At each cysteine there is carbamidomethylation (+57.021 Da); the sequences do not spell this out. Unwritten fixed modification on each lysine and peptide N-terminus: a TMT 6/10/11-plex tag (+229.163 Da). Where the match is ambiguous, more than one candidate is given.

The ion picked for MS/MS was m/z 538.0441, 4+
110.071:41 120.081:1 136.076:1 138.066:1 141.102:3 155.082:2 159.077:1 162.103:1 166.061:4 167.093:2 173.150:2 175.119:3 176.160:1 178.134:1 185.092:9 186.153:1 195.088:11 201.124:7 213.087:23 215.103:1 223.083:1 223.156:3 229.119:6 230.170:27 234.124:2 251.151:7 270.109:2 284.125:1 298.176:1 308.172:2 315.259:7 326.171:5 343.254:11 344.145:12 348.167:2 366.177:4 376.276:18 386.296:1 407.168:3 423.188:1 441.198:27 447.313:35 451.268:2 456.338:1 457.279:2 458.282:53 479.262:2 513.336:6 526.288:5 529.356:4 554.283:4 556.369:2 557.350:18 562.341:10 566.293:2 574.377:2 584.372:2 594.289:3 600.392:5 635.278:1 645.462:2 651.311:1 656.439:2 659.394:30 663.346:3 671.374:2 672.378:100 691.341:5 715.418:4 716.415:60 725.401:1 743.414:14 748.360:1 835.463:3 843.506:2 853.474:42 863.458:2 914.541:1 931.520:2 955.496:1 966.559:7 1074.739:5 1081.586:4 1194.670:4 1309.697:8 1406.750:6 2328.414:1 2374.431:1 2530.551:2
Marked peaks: 376.28 y1, 447.31 y2, 562.34 y3, 659.39 y4, 716.42 y5, 853.47 y6, 966.56 y7, 1081.59 y8, 1194.67 y9, 1309.70 y10, 1406.75 y11, 343.25 b1, 458.28 b2, 557.35 b3, 672.38 b4, 743.41 b5, 955.50 b7, 835.46 y6-18, 725.40 b5-18, 315.26 a1, 529.36 a3, 715.42 a5, 155.08 internal-GP, 167.09 internal-HG-28, 185.09 internal-PD-28, 195.09 internal-HG, 201.12 internal-DI-28, 213.09 internal-PD, 215.10 internal-DV, 223.16 internal-IH-28, 229.12 internal-DI, 251.15 internal-IH, 270.11 internal-GPD, 284.13 internal-DAP, 308.17 internal-IHG, 326.17 internal-PDI, 344.15 internal-DID, 366.18 internal-DIH, 407.17 internal-HGPD, 441.20 internal-PDID, 479.26 internal-IDIH, 554.28 internal-PDIDI, 691.34 internal-PDIDIH, 110.07 immonium H, 230.17 intact tag
Best candidate: IDVDAPDIDIHGPDAK
Match confidence: 99%
Runners-up: none found
Calculated monoisotopic mass: 2148.1468 Da
Explained intensity: 88%
Cleavages seen: 15 of 15
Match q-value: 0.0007
Protein's organism: Homo sapiens
Residues whose order the peaks leave open: none

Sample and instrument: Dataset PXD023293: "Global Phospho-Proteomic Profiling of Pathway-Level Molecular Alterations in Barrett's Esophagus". Sample origin: Homo sapiens. Sample conditions: material: esophageal biopsy; multiplexed: Barrett's esophagus, paired adjacent normal and non-Barrett's control biopsies. Peptides were produced with trypsin as the protease. MS instrument: Q Exactive HF-X. These are deconvoluted peaks, so an ion of higher charge, the precursor included, can appear at its 1+ m/z.